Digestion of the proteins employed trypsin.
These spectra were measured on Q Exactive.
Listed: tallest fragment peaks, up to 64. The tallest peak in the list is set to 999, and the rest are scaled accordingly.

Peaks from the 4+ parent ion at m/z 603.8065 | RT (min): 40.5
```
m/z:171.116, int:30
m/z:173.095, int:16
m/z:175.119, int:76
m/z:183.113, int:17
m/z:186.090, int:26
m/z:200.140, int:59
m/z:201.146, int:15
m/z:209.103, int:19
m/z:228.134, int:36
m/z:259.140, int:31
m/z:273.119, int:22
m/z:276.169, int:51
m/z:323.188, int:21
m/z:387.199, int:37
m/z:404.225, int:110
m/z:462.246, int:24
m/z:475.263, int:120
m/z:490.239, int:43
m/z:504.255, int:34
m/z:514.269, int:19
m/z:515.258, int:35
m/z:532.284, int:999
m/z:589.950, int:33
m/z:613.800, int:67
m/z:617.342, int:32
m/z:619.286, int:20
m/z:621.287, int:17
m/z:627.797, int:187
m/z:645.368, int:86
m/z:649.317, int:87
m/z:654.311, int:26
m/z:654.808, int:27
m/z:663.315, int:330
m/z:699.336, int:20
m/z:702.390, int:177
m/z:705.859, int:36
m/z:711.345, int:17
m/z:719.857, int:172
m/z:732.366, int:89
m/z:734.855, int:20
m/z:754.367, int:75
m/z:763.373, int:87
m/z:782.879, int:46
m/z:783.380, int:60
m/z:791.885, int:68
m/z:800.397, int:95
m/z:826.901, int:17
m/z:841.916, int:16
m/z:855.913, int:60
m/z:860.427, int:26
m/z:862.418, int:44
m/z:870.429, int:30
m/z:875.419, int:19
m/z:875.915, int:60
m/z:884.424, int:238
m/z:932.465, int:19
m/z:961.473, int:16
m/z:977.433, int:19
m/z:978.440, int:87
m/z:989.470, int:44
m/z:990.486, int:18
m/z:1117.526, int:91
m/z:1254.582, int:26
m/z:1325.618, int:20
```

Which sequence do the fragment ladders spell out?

Charge 4+ and m/z 603.8065 put the neutral mass of the precursor at 2411.197 Da.

y series, read from the C-terminus, beginning at water plus a proton (19.018):
y1 175.119: +156.101 = R
y2 276.169: +101.050 = T
y3 404.225: +128.056 = Q
y4 475.263: +71.038 = A
y5 532.284: +57.021 = G
y6 645.368: +113.084 = L/I
y7 702.390: +57.022 = G
Step from the last y ion to MH+: 1709.81 = a stretch of undetermined residues

b series, N-terminal end first, starting from the mass of a proton (1.007):
b 504.255: +503.248 = a stretch of undetermined residues
b 617.342: +113.087 = L/I
b 732.366: +115.024 = D
b 860.427: +128.061 = Q
b 989.470: +129.043 = E
b 1117.526: +128.056 = Q
b 1254.582: +137.056 = H
b 1325.618: +71.036 = A

From b 1325.618, y 702.390 and the neutral mass: 385.20 = a stretch of undetermined residues

These steps get as far as [503.248 Da]LDQEQHA[385.20 Da]GLGAQTR, leaving the gaps open. Each L may be isoleucine.

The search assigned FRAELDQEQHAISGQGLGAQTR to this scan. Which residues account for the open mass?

FRAE accounts for the 503.248 gap (calc. 503.249).
ISGQ accounts for the 385.20 gap (calc. 385.196).
Whole peptide: calculated 2411.194 Da, measured 2411.197.

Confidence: firm
Fragment matches: y1 (175.119) | int. HA (209.103) | int. GLG (228.134) | y2-NH3 (259.140) | int. SGQ (273.119) | y2 (276.169) | y6^2 (323.188) | y3-NH3 (387.199) | y3 (404.225) | y4 (475.263) | b4 (504.255) | y5-H2O (514.269) | y5-NH3 (515.258) | y5 (532.284) | b16^3 (589.950) | b5 (617.342) | b10-NH3^2 (619.286) | b10^2 (627.797) | y6 (645.368) | b11-H2O^2 (654.311) | b11-NH3^2 (654.808) | b11^2 (663.315) | y7 (702.390) | b12-NH3^2 (711.345) | b12^2 (719.857) | b6 (732.366) | b13-H2O^2 (754.367) | b13^2 (763.373) | b14-H2O^2 (782.879) | b14-H2O^2+i (783.380) | b14^2 (791.885) | b15^2 (855.913) | b7 (860.427) | b16-H2O^2 (875.419) | b16-NH3^2 (875.915) | b16^2 (884.424) | a8 (961.473) | b8 (989.470) | b9 (1117.526) | b10 (1254.582) | b11 (1325.618)